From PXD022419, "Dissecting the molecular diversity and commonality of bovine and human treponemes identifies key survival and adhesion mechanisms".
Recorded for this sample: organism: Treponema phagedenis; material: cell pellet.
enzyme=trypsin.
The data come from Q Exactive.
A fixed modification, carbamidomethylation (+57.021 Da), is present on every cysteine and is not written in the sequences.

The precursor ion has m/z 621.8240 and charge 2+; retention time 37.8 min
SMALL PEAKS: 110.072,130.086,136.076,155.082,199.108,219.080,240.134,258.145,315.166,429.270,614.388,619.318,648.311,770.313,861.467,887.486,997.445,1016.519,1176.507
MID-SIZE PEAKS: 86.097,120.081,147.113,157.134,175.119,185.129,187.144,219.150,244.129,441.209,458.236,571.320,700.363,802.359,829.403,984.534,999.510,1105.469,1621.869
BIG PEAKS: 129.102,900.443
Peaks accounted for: y(1) +R = 175.119 | y(4) +PGE = 458.236 | y(5) +I = 571.320 | y(6) +E = 700.363 | y(7) +E = 829.403 | y(8) +A = 900.443 | y(9) +V = 999.510 | b(3) +SGV = 244.129 | y(4)-NH3 = 441.209 | internal-PG = 155.082 | imm. L/I = 86.097
Candidate: SGVVAEEIPGER, 0.90
Error: +6.6 ppm | Intensity explained: 50% | Bond coverage: 7 of 11 | Measured neutral mass: 1241.633 Da | Stretches of unproven order: S1-V3, P9-E11